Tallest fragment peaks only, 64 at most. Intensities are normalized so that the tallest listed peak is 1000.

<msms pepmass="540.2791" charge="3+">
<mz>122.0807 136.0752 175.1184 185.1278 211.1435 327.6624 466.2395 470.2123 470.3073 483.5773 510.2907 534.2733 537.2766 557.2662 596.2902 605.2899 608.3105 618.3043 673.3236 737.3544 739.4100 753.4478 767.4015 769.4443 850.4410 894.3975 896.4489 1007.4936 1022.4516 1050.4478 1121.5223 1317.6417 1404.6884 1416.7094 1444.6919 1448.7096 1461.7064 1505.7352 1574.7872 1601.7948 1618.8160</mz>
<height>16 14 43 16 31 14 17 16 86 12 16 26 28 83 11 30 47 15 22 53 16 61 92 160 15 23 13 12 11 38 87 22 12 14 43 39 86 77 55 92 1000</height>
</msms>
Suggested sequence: LGNVVEGNTQVPVVR + a calcium ion in place of two protons (+37.947 Da) (site open) 40%
Ions assigned:
1618.8160  parent
470.3073  y4
1505.7352  y14
175.1184  y1
1448.7096  y13
1050.4478  b10
534.2733  parent-H2O+++
1317.6417  y12-NH3
618.3043  y11++
483.5773  y13+++
1022.4516  a10

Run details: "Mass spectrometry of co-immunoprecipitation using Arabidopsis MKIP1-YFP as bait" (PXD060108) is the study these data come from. This sample is of Arabidopsis thaliana origin. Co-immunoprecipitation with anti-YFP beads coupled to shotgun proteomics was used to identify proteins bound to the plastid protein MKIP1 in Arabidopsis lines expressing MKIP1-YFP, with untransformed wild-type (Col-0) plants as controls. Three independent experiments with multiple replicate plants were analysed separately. Recorded for this sample: strain: Col-0; extract: anti-YFP co-immunoprecipitate. Proteins were proteolysed with trypsin. The mass spectrometer used for acquisition was Q Exactive. Charge deconvolution was applied to those fragments whose charge was readable.